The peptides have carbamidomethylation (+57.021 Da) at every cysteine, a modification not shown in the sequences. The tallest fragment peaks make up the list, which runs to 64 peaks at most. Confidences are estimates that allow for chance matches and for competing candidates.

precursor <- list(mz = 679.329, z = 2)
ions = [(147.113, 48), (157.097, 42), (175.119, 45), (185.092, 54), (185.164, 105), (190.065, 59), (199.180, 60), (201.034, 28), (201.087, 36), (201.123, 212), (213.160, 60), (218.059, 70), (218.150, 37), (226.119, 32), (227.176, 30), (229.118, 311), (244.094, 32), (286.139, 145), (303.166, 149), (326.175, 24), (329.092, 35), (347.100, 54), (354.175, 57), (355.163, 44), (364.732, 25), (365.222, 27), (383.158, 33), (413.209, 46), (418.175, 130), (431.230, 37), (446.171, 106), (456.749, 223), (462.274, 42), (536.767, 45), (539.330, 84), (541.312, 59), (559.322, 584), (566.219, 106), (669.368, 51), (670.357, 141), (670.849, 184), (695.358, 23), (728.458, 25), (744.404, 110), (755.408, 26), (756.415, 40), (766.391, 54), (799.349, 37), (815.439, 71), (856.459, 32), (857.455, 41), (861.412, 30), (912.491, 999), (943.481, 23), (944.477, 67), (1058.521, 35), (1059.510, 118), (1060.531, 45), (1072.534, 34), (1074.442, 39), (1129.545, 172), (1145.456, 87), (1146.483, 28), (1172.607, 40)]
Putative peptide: VEGCPAGQPPFAK
Confidence: 99%
Chemical formula: C60H92N16O18S; Intensity explained: 64%; Cleavages seen: 10 of 12; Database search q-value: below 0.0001
Fragment ions:
912.491  y9
559.322  y5
229.118  b2
456.749  y9 2+
201.123  a2
1129.545  y11
286.139  b3
670.357  y6-NH3
418.175  a4
744.404  y7
446.171  b4
815.439  y8
218.059  GC internal
190.065  GC-CO internal
354.175  PAGQ internal
347.100  EGC internal
147.113  y1
536.767  y10 2+
462.274  y4
218.150  y2
799.349  b8
329.092  EGC-H2O internal
1072.534  y10
226.119  QP internal
365.222  y3

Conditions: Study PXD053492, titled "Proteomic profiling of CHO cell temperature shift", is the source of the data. Sample origin: Cricetulus griseus. The sample: strain: CHO-K1 (monoclonal antibody producing); material: cells; medium: SFM-II; treatment: temperature shift to 31 °C. The protein sample was treated with trypsin for digestion. Peptides were fragmented with HCD and the spectra were recorded on Orbitrap Eclipse.